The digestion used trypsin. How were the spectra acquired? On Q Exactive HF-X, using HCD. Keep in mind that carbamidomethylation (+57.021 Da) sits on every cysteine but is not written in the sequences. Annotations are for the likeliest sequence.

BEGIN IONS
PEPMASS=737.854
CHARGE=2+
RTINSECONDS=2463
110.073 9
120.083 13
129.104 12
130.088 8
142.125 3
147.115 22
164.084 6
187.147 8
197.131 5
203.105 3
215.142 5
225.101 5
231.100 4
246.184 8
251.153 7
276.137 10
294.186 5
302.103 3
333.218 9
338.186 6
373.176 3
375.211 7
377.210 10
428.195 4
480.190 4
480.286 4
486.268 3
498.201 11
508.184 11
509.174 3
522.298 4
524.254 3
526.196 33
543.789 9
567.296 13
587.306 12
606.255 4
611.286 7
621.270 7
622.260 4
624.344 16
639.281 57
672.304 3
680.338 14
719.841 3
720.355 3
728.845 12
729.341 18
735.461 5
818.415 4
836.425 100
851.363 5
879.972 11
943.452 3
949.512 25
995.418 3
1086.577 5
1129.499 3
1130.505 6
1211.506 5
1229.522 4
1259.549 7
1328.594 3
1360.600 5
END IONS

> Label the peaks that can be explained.
| m/z | ion |
|---|---|
| 147.115 | y1 +K |
| 246.184 | y2 +V |
| 333.218 | y3 +S |
| 480.286 | y4 +F |
| 624.344 | y6 +GS |
| 836.425 | y8 +PD |
| 949.512 | y9 +L |
| 1086.577 | y10 +H |
| 543.789 | y10++ |
| 587.306 | y11++ +S |
| 680.338 | y13++ +GE |
| 302.103 | b3 +N[+0.9840]GE |
| 526.196 | b5 +SH |
| 639.281 | b6 +L |
| 851.363 | b8 +PD |
| 995.418 | b10 +GS |
| 1229.522 | b12 +FS |
| 1328.594 | b13 +V |
| 129.104 | y1-H2O |
| 130.088 | y1-NH3 |
| 818.415 | y8-H2O |
| 508.184 | b5-H2O |
| 509.174 | b5-NH3 |
| 621.270 | b6-H2O |
| 622.260 | b6-NH3 |
| 1211.506 | b12-H2O |
| 606.255 | b12-H2O++ |
| 498.201 | a5 |
| 611.286 | a6 |
| 728.845 | precursor-H2O++ |
| 729.341 | precursor-NH3++ |
| 225.101 | internal-SH |
| 251.153 | internal-HL |
| 338.186 | internal-SHL |
| 110.073 | immonium H |
| 120.083 | immonium F |

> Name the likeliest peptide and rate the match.
N[+0.9840]GESHLPDGSFSVK (prob. 99%)

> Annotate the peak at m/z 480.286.
The ion at m/z 480.286 is y4, corresponding to the last 4 residues (FSVK), charge 1+.

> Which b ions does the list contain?
b3, b5, b6, b8, b10, b12 and b13.

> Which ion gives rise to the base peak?
Ion: y8. m/z: 836.425. Corresponds to the last 8 residues (PDGSFSVK), charge 1+.

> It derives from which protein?
Organic hydroperoxide resistance protein (RAK27_09545, A0AAW9K668, Carnobacterium maltaromaticum), residues 19 to 32.